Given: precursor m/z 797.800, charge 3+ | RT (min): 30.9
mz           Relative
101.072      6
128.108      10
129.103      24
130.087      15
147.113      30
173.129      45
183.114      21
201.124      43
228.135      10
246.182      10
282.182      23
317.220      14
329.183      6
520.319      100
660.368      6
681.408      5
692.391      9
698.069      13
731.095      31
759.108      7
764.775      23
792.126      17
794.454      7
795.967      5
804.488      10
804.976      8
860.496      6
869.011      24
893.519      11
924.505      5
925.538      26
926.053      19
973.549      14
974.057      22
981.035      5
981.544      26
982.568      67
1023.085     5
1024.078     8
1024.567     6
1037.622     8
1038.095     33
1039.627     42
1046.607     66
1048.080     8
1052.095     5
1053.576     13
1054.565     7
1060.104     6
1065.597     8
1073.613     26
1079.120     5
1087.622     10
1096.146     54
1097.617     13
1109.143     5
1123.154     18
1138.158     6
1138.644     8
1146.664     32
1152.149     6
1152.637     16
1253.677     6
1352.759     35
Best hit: VTVQNLEVVRVDPERNLLAVK (99%)
Molecular formula: C105H183N31O32
Theoretical neutral mass: 2390.3645 Da
Cleavages seen: 13 of 20
Source protein: Large ribosomal subunit protein uL3 (rplC, A0A1M6G7L0)
Measured neutral mass: 2390.378 Da
Stretches of unproven order: Q4-N5, V11-D12, P13-L17
Peaks accounted for:
- 520.32: y9^2
- 982.57: b9
- 1046.61: y18^2
- 1096.15: y19^2
- 173.13: a2
- 201.12: b2
- 1039.63: y9
- 1352.76: b12
- 1038.10: b18^2
- 1146.66: y20^2
- 731.10: y19^3
- 147.11: y1
- 925.54: y16^2
- 981.54: b17^2
- 1073.61: b19^2
- 129.10: y1-H2O
- 869.01: y15^2
- 764.78: y20^3
- 282.18: b3-H2O
- 974.06: y17-NH3^2
- 183.11: b2-H2O
- 1123.15: b20^2
- 792.13: p-NH3^3
- 130.09: y1-NH3
- 973.55: y17-H2O^2
- 317.22: y3
- 698.07: y18^3
- 246.18: y2
- 804.49: y14^2
- 228.14: internal VQ
- 1087.62: y19-NH3^2
- 1138.64: b10
- 1138.16: y20-NH3^2
- 101.07: Imm-Q
- 860.50: y15-NH3^2
- 329.18: internal TVQ
- 795.97: y14-NH3^2

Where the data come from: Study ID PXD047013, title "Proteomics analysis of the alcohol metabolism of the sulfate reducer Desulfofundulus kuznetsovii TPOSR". Origin (species): Desulfofundulus sp. TPOSR. The sample: strain: TPOSR (DSM 110707); genome: GCF_011393055.1; material: cells; treatment: lactate (20 mM) as electron donor; time: mid-exponential phase. Enzyme: trypsin. The instrument in this experiment was Orbitrap Exploris 480; ions were fragmented by HCD.